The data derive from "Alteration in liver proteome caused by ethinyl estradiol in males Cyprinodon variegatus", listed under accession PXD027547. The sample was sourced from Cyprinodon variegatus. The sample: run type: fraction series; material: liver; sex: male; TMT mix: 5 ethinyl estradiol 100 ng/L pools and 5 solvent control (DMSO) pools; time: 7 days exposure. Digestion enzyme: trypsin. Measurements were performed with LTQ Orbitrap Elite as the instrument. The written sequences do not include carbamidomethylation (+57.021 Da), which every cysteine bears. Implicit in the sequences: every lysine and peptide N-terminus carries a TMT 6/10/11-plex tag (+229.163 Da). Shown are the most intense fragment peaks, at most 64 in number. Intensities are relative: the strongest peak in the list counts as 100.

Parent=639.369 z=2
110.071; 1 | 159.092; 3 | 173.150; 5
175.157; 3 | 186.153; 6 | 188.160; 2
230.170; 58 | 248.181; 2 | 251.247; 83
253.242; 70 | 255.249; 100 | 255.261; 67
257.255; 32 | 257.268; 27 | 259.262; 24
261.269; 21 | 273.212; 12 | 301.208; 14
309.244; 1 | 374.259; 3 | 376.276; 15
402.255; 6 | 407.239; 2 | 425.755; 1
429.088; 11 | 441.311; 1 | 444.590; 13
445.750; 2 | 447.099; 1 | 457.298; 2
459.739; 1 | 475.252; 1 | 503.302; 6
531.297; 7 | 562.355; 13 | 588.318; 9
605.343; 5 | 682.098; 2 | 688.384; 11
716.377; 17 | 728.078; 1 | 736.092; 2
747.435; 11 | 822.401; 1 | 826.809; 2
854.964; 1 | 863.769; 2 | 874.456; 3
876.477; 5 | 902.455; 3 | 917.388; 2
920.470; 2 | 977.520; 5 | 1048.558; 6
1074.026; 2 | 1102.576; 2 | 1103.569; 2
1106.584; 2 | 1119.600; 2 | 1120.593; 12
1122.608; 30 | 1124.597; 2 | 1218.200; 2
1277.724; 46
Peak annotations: y1+ = 376.276, y2+ = 562.355, y4+ = 747.435, y5+ = 876.477, y6+ = 977.520, b1+ = 301.208, b2+ = 402.255, b3+ = 531.297, b4+ = 588.318, b5+ = 716.377, b6+ = 902.455, a1+ = 273.212, a2+ = 374.259, a3+ = 503.302, a5+ = 688.384, a6+ = 874.456, p+ = 1277.724, imm(W) = 159.092, tag ion = 230.170
Call: ATEGQWK
Confidence: near certain, 99%
Elemental formula: C52[13C]8H94N12[15N]2O16 | Calculated mass: 1276.7181 Da | Backbone bonds with an ion: 6 of 6 | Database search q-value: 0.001 | Neutral mass: 1276.723 Da | Order taken from the database: none